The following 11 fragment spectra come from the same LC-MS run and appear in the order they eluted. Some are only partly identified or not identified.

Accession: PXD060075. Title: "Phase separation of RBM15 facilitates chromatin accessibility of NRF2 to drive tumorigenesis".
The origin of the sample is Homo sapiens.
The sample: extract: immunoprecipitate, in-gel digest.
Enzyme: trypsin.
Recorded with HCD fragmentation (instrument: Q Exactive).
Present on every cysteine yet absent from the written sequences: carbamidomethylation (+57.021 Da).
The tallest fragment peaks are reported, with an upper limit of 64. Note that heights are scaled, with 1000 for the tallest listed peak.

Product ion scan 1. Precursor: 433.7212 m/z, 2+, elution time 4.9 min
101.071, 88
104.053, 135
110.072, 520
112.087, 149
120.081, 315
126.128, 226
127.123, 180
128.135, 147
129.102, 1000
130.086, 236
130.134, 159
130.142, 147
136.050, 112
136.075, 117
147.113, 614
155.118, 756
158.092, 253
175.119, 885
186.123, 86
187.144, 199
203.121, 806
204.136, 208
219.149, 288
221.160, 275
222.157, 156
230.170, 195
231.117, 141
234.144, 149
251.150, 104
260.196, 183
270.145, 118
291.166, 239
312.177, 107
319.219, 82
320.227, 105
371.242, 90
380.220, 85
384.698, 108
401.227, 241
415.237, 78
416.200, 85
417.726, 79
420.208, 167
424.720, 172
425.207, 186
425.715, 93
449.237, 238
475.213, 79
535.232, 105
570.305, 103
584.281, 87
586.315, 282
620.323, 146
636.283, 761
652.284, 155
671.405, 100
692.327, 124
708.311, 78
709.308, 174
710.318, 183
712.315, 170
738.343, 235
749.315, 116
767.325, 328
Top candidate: KSEAEFR, moderate, 80%
Precursor neutral mass: 865.428 Da
Fragment matches:
* 175.119 = y1
* 738.343 = y6
* 692.327 = b6
* 158.092 = y1-17
* 424.720 = precursor-18^2
* 425.207 = precursor-17^2
* 112.087 = R-17 immonium
* 120.081 = F immonium

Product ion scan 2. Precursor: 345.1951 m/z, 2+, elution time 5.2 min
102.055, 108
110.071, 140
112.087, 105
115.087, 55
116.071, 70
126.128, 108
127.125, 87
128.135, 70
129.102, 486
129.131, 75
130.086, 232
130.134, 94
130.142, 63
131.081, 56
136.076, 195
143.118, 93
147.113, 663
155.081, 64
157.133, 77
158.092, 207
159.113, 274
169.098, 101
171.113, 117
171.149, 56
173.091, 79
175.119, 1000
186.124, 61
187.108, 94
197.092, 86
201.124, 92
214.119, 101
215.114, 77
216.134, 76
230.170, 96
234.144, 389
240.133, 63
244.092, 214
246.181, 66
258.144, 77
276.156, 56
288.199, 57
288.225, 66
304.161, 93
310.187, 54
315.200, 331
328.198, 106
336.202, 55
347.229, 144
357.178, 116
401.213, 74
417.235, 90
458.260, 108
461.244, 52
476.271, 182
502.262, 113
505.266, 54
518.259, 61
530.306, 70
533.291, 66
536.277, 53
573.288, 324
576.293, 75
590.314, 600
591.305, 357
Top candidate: IADGSVK, strong, 85%
Mods: none; Precursor neutral mass: 688.376 Da; Order taken from the database: D3-G4
Fragment matches:
* 147.113 = y1
* 246.181 = y2
* 505.266 = y5
* 576.293 = y6
* 357.178 = b4
* 129.102 = y1-18
* 130.086 = y1-17
* 315.200 = y3-18
* 187.108 = y4-17^2
* 157.133 = a2

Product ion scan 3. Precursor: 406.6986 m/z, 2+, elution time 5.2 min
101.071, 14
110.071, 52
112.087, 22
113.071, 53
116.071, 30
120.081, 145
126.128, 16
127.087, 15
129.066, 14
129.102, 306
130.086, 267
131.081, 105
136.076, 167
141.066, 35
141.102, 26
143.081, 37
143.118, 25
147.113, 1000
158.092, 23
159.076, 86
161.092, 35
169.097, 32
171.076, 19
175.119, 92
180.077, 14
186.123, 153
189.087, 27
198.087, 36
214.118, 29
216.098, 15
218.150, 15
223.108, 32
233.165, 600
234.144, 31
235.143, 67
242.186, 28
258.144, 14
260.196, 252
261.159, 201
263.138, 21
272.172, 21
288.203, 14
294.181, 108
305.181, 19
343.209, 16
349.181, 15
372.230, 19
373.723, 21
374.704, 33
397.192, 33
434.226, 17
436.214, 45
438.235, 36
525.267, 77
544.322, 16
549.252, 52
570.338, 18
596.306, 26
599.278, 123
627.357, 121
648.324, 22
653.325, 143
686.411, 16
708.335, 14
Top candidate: NVYSSSR, moderate, 70%
Precursor neutral mass: 811.383 Da
Fragment matches:
* 175.119 = y1
* 349.181 = y3
* 436.214 = y4
* 599.278 = y5
* 214.118 = b2
* 158.092 = y1-17
* 186.123 = a2
* 112.087 = R-17 immonium
* 136.076 = Y immonium

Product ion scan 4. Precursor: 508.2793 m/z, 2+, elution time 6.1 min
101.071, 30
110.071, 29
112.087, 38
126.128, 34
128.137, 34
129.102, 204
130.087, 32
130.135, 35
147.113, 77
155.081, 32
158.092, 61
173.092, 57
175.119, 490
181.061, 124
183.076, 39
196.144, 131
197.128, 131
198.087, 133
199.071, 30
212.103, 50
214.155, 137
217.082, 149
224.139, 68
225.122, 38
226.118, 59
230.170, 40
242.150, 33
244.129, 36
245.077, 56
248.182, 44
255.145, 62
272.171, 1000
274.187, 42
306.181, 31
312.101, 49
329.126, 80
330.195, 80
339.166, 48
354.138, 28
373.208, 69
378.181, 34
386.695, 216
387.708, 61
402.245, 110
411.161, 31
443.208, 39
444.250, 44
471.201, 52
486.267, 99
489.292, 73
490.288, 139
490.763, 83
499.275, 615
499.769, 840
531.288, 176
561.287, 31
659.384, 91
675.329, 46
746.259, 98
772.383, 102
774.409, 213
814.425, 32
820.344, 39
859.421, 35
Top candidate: QLDKEQVR, very strong, 99%
Mods: none; Precursor neutral mass: 1014.544 Da; Order taken from the database: none
Fragment matches:
* 175.119 = y1
* 274.187 = y2
* 402.245 = y3
* 531.288 = y4
* 659.384 = y5
* 330.195 = y5^2
* 774.409 = y6
* 387.708 = y6^2
* 444.250 = y7^2
* 242.150 = b2
* 158.092 = y1-17
* 224.139 = b2-18
* 225.122 = b2-17
* 339.166 = b3-18
* 101.071 = a1
* 214.155 = a2
* 499.275 = precursor-18^2
* 499.769 = precursor-17^2
* 244.129 = internal DK
* 112.087 = R-17 immonium

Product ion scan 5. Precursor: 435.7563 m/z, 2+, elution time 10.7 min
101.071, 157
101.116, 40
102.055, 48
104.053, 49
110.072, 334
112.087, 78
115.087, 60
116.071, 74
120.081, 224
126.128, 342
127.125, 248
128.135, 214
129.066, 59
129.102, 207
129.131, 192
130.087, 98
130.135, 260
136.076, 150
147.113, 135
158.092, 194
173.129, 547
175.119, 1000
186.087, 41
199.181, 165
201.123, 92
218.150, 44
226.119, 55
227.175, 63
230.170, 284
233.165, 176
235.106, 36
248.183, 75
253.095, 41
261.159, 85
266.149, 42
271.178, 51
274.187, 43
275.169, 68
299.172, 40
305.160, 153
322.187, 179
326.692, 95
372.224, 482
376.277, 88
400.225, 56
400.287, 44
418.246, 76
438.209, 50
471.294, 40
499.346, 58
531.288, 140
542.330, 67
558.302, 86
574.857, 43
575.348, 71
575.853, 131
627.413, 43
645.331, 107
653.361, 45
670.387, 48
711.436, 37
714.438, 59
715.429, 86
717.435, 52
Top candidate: SLQAVPGAK, very strong, 99%
Mods: none; Precursor neutral mass: 869.498 Da; Order taken from the database: S1-L2
Fragment matches:
* 147.113 = y1
* 218.150 = y2
* 275.169 = y3
* 372.224 = y4
* 471.294 = y5
* 542.330 = y6
* 670.387 = y7
* 201.123 = b2
* 653.361 = b7
* 129.102 = y1-18
* 130.087 = y1-17
* 173.129 = a2
* 226.119 = internal PGA
* 299.172 = internal QAV
* 101.071 = Q immonium

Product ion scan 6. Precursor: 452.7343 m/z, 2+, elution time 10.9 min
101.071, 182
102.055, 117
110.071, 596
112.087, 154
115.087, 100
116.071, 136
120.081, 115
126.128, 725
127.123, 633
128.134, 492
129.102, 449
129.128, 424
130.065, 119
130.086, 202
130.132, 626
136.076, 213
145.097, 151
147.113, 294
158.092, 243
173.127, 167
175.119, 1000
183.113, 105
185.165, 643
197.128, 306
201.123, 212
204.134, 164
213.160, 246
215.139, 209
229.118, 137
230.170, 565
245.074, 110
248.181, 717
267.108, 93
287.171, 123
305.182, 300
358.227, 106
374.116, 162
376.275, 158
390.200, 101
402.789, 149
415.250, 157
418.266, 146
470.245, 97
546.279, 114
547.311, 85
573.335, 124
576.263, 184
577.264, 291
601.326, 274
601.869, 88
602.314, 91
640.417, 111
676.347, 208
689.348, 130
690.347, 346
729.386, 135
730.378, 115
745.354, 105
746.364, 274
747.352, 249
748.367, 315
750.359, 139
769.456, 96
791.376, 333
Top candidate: IDEELTGK, strong, 90%
Mods: none; Precursor neutral mass: 903.454 Da; Order taken from the database: none
Fragment matches:
* 147.113 = y1
* 204.134 = y2
* 305.182 = y3
* 418.266 = y4
* 547.311 = y5
* 676.347 = y6
* 791.376 = y7
* 229.118 = b2
* 129.102 = y1-18
* 130.086 = y1-17
* 287.171 = y3-18
* 201.123 = a2
* 102.055 = E immonium

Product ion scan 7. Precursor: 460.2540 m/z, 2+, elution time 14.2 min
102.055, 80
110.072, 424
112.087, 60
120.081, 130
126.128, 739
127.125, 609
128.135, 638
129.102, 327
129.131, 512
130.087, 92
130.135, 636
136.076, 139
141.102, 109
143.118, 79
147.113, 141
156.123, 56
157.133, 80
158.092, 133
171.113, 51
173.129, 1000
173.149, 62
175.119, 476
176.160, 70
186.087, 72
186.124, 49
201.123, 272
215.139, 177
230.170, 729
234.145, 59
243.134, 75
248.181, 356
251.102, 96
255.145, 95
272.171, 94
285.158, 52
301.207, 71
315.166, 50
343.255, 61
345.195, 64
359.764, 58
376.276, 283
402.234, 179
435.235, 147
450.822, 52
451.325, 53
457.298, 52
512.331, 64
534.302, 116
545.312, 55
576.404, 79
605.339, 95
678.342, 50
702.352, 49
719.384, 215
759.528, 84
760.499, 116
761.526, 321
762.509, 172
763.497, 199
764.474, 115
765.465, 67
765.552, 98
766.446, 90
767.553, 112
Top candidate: SLNAVYPR, very strong, 99%
Mods: none; Precursor neutral mass: 918.493 Da; Order taken from the database: S1-L2
Fragment matches:
* 175.119 = y1
* 272.171 = y2
* 435.235 = y3
* 534.302 = y4
* 605.339 = y5
* 719.384 = y6
* 201.123 = b2
* 315.166 = b3
* 158.092 = y1-17
* 255.145 = y2-17
* 702.352 = y6-17
* 173.129 = a2
* 285.158 = internal NAV
* 112.087 = R-17 immonium
* 136.076 = Y immonium

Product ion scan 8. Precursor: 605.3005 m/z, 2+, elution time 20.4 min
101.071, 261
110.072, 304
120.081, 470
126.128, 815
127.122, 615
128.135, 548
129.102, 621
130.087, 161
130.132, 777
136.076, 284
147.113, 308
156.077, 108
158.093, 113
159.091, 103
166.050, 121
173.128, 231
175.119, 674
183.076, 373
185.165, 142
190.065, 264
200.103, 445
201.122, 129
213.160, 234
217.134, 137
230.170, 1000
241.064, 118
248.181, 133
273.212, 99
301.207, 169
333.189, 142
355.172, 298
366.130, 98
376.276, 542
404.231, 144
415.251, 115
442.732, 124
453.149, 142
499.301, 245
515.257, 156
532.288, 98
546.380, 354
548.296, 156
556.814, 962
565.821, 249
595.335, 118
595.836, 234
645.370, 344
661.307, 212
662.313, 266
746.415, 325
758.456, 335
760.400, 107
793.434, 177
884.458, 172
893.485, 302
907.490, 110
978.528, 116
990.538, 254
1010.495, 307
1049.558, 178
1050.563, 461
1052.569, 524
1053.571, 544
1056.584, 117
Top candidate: AQSYDIQAWK, very strong, 99%
Mods: none; Precursor neutral mass: 1208.586 Da; Order taken from the database: A1-Q2, S3-Y4
Fragment matches:
* 147.113 = y1
* 333.189 = y2
* 404.231 = y3
* 532.288 = y4
* 645.370 = y5
* 760.400 = y6
* 1010.495 = y8
* 200.103 = b2
* 129.102 = y1-18
* 130.087 = y1-17
* 515.257 = y4-17
* 183.076 = b2-17
* 101.071 = Q immonium
* 136.076 = Y immonium
* 159.091 = W immonium

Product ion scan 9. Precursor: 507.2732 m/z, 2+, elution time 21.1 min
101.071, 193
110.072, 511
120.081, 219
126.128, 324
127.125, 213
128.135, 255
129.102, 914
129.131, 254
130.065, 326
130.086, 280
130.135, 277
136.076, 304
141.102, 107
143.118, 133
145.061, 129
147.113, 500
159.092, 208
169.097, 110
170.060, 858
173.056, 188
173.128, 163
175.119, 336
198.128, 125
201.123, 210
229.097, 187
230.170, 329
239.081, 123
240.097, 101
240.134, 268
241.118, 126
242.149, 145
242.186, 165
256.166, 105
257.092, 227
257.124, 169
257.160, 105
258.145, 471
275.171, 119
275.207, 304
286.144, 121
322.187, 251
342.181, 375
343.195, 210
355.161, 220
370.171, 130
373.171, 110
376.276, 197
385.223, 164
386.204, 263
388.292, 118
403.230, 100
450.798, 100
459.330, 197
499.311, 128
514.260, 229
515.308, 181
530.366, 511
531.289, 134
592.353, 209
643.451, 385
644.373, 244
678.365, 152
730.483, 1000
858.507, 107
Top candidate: AKADPQQQK, strong, 90%
Mods: none; Precursor neutral mass: 1012.532 Da; Order taken from the database: A1-D4
Fragment matches:
* 147.113 = y1
* 275.171 = y2
* 403.230 = y3
* 531.289 = y4
* 386.204 = b4
* 129.102 = y1-18
* 130.086 = y1-17
* 257.160 = y2-18
* 258.145 = y2-17
* 385.223 = y3-18
* 514.260 = y4-17
* 101.071 = Q immonium

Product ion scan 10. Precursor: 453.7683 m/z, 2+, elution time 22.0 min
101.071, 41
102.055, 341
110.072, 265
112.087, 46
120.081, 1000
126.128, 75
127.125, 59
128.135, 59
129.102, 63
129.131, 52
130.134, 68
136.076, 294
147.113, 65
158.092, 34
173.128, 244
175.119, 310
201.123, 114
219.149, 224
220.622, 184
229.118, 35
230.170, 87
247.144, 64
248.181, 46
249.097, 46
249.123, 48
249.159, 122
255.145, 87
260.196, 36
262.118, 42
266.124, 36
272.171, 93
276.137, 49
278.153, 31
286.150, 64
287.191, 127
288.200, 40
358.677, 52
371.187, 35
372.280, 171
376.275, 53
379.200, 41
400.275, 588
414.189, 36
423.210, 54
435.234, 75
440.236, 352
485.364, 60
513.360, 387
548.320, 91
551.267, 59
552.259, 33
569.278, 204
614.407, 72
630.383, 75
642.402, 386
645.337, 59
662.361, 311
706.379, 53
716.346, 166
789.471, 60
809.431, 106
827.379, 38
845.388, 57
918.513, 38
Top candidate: YLLEQLK, moderate, 70% or YIIEQIK, very weak, 5% or YLLEQIK, very weak, 5%
The I/L forms fit the peaks equally well.
Precursor neutral mass: 905.522 Da
Fragment matches under the best match:
* 147.113 = y1
* 260.196 = y2
* 630.383 = y5
* 129.102 = y1-18
* 249.159 = a2
* 101.071 = Q immonium
* 102.055 = E immonium
* 136.076 = Y immonium
Further peaks fit a co-eluting peptide: VFNLYPR/2 at m/z 454.75, with y1 175.119, b2 247.144, y2 272.171, y3 435.234, y4 548.320, y5 662.361, y6 809.431

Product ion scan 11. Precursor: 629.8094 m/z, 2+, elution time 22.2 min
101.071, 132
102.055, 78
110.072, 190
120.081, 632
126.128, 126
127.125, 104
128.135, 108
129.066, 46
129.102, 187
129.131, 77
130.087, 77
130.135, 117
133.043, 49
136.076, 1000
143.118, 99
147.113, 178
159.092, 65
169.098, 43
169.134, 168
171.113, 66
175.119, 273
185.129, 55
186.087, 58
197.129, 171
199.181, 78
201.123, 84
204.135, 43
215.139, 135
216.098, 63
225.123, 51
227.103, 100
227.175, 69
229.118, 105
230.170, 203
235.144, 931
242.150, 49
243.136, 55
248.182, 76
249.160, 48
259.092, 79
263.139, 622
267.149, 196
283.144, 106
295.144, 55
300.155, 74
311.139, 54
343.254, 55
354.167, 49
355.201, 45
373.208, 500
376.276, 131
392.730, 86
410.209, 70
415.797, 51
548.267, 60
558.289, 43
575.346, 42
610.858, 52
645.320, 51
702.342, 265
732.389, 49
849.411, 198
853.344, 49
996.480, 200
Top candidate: VYFFGSGQPEK, very strong, 99%
Mods: none; Precursor neutral mass: 1257.604 Da; Order taken from the database: V1-Y2, G7-Q8, P9-E10
Fragment matches:
* 147.113 = y1
* 373.208 = y3
* 558.289 = y5
* 645.320 = y6
* 702.342 = y7
* 849.411 = y8
* 996.480 = y9
* 263.139 = b2
* 410.209 = b3
* 129.102 = y1-18
* 130.087 = y1-17
* 355.201 = y3-18
* 235.144 = a2
* 186.087 = internal GQ
* 227.103 = internal PE
* 267.149 = internal FF-28
* 283.144 = internal YF-28
* 295.144 = internal FF
* 311.139 = internal YF
* 101.071 = Q immonium
* 102.055 = E immonium
* 120.081 = F immonium
* 136.076 = Y immonium